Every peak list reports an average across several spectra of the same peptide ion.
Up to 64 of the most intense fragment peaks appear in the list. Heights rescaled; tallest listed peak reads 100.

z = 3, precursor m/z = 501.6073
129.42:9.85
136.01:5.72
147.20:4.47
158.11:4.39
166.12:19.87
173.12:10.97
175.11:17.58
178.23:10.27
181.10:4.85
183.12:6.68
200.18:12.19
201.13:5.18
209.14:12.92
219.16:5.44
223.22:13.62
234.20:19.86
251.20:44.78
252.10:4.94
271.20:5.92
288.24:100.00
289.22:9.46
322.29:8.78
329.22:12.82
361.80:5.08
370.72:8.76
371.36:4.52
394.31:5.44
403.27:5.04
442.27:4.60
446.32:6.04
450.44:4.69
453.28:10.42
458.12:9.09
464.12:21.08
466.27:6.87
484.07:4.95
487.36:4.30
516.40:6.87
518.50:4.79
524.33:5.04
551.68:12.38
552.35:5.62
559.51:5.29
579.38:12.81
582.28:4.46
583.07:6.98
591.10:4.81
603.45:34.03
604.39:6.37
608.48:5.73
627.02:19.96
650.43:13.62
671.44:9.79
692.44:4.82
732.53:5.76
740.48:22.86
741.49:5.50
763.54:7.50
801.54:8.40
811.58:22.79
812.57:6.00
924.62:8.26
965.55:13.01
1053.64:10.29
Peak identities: [(175.11, "y(1) +R"), (288.24, "y(2) +L"), (403.27, "y(3) +D"), (516.40, "y(4) +L"), (603.45, "y(5) +S"), (740.48, "y(6) +H"), (370.72, "y(6)++"), (811.58, "y(7) +A"), (924.62, "y(8) +I"), (1053.64, "y(9) +E"), (627.02, "y(11)++ +AQ"), (464.12, "y(12)+++ +H"), (251.20, "b(2) +LH"), (322.29, "b(3) +A"), (450.44, "b(4) +Q"), (579.38, "b(5) +E"), (692.44, "b(6) +I"), (763.54, "b(7) +A"), (608.48, "b(11)++"), (158.11, "y(1)-NH3"), (223.22, "a(2)"), (604.39, "y(5) iso1"), (741.49, "y(6) iso1"), (812.57, "y(7) iso1")]
Sequence: LHAQEIAHSLDLR
Reliability: confident
Modified residues: none; Formula: C65H107N21O20; Calculated monoisotopic mass: 1501.8001 Da; Backbone bonds with an ion: 12 of 12

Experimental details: Taxon: Zea mays. MS/MS fragmentation: HCD. Fragment masses are of low resolution, good to about 0.5 m/z.